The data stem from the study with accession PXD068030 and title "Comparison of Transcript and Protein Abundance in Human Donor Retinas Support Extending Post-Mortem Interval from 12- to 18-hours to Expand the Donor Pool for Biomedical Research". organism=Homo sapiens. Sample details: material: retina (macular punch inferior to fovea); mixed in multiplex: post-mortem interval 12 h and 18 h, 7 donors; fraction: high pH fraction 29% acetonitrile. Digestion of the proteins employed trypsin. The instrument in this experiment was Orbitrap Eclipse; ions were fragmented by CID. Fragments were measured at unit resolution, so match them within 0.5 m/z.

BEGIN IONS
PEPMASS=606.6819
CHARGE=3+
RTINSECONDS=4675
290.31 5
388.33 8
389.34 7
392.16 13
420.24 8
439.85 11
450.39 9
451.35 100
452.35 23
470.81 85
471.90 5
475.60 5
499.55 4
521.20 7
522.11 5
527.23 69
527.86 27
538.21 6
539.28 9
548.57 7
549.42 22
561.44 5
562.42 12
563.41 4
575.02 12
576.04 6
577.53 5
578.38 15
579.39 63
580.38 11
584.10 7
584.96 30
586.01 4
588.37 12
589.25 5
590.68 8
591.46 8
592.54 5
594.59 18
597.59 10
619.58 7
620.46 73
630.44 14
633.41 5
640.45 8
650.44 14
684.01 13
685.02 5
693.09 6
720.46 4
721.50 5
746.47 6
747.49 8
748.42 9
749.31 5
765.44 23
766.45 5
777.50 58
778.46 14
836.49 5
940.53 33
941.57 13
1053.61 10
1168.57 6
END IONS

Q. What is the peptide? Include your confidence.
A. (+304.21)-DPLFYLDAQK(+304.21), probability 99%

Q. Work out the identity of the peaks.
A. 451.35 y1; 579.39 y2; 290.31 y2^2+; 650.44 y3; 765.44 y4; 439.85 y5^2+; 420.24 b1; 630.44 b3; 777.50 b4; 940.53 b5; 470.81 b5^2+; 1053.61 b6; 527.23 b6^2+; 1168.57 b7; 584.96 b7^2+; 620.46 b8^2+; 561.44 y2-18; 562.42 y2-17; 633.41 y3-17; 747.49 y4-18; 748.42 y4-17; 452.35 y1 isotope; 563.41 y2-17 isotope; 580.38 y2 isotope; 749.31 y4-17 isotope; 766.45 y4 isotope; 778.46 b4 isotope; 941.57 b5 isotope